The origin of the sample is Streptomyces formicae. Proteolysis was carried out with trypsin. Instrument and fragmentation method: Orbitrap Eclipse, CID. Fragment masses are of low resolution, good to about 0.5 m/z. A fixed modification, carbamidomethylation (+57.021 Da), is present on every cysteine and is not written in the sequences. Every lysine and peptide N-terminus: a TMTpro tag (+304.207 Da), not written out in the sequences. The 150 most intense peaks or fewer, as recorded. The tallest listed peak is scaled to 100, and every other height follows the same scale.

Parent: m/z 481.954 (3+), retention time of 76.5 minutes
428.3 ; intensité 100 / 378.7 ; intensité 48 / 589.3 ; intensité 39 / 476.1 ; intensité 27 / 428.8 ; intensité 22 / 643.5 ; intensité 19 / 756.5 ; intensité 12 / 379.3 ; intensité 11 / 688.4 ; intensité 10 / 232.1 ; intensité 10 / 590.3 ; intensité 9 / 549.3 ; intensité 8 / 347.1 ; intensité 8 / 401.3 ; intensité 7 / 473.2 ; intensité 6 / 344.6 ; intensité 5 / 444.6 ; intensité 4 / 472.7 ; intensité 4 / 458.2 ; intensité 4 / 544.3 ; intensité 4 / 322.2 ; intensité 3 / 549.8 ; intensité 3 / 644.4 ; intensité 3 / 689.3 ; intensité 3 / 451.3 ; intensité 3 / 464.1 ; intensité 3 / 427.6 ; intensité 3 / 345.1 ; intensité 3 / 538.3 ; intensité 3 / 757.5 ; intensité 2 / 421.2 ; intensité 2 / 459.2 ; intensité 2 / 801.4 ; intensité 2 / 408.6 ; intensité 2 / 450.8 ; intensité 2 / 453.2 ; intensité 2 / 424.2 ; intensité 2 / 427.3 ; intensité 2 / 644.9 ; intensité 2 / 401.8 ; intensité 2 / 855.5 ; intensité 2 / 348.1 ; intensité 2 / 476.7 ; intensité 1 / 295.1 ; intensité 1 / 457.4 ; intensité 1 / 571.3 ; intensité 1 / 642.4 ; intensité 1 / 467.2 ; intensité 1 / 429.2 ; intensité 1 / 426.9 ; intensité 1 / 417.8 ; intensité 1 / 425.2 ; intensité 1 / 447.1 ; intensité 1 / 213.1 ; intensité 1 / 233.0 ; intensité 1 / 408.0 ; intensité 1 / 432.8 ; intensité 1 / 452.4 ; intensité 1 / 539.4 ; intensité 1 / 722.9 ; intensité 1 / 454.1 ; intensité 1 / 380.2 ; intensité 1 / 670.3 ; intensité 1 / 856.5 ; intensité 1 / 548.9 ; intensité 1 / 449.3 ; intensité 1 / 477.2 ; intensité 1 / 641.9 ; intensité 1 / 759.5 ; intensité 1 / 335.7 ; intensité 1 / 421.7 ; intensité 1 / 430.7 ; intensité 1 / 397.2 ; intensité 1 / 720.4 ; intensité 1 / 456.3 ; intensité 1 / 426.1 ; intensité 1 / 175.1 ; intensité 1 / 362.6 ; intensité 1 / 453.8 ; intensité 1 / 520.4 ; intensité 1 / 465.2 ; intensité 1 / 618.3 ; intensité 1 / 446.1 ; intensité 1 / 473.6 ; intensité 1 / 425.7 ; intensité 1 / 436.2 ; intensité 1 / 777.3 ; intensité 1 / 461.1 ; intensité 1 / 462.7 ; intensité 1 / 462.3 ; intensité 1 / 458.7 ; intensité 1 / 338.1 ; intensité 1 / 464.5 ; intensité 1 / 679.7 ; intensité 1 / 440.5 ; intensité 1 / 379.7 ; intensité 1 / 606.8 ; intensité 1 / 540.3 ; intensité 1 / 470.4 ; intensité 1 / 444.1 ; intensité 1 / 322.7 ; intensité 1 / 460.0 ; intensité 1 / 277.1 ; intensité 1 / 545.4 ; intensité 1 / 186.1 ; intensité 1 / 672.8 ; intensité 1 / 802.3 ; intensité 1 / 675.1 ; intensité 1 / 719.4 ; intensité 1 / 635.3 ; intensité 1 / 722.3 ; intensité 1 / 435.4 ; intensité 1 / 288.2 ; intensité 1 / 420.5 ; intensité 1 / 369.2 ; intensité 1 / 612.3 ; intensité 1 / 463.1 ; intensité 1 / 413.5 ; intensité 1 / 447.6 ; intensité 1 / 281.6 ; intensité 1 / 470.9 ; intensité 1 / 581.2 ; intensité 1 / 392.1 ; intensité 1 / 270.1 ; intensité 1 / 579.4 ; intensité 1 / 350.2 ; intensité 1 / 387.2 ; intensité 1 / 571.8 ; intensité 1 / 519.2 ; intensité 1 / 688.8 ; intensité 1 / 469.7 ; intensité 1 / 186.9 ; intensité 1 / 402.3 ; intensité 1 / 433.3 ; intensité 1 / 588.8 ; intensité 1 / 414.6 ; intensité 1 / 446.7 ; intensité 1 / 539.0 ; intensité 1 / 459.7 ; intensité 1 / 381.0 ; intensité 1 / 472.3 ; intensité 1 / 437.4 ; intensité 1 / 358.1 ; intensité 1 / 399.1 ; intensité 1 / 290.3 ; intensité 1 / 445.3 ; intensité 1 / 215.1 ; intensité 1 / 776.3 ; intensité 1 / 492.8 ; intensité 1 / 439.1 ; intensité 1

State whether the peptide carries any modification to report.
Nope.

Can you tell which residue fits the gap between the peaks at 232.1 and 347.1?
A difference of 115.0 is observed; it matches aspartate (D), residue mass 115.0.

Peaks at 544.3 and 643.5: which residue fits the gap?
The gap is 99.2, which matches valine (V), residue mass 99.1.

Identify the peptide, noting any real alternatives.
1) APAVLVLEDGR (confident)

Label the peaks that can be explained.
232.1 = y2; 347.1 = y3; 589.3 = y5; 688.4 = y6; 344.6 = y6²⁺; 401.3 = y7²⁺; 473.2 = b2; 544.3 = b3; 643.5 = b4; 756.5 = b5; 378.7 = b5²⁺; 428.3 = b6²⁺; 549.3 = b8²⁺; 458.2 = y4-H2O; 545.4 = b3 iso1; 590.3 = y5 iso1; 644.4 = b4 iso1; 757.5 = b5 iso1

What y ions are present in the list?
y2, y3, y5, y6 and y7.